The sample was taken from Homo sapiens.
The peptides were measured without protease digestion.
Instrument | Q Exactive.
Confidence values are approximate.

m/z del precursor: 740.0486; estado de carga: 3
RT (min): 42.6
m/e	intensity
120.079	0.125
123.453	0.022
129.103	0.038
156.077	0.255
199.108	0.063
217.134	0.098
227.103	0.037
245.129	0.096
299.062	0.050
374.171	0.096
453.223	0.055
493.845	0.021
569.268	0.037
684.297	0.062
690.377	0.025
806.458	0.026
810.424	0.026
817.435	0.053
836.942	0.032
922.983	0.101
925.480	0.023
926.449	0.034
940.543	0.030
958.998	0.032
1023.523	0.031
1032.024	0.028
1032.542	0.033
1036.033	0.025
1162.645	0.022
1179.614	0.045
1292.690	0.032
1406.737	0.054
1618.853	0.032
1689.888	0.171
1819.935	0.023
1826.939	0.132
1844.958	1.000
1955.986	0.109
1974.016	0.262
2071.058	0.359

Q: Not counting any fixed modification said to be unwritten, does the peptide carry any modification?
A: No, none.

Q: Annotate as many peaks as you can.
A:
- imm. F, 120.079
- y1, 156.077
- int PE-CO, 199.108
- a2, 217.134
- int PE, 227.103
- b2, 245.129
- b3, 374.171
- y5, 569.268
- y6, 684.297
- y14++, 817.435
- y16++, 922.983
- b18-NH3++, 1023.523
- b18++, 1032.024
- y18++, 1036.033
- b10, 1179.614
- b11, 1292.690
- b12, 1406.737
- y16-H2O, 1826.939
- y16, 1844.958
- y17-H2O, 1955.986
- y17, 1974.016
- y18, 2071.058

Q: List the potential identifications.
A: FPEPNPRVIELNKDENVAH
Estimated probability: 99%

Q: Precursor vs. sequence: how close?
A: Using the theoretical m/z of 740.0466, one obtains an error of +2.8 ppm.

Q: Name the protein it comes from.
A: Integrin alpha-4 (ITGA4, P13612), residues 943 to 961.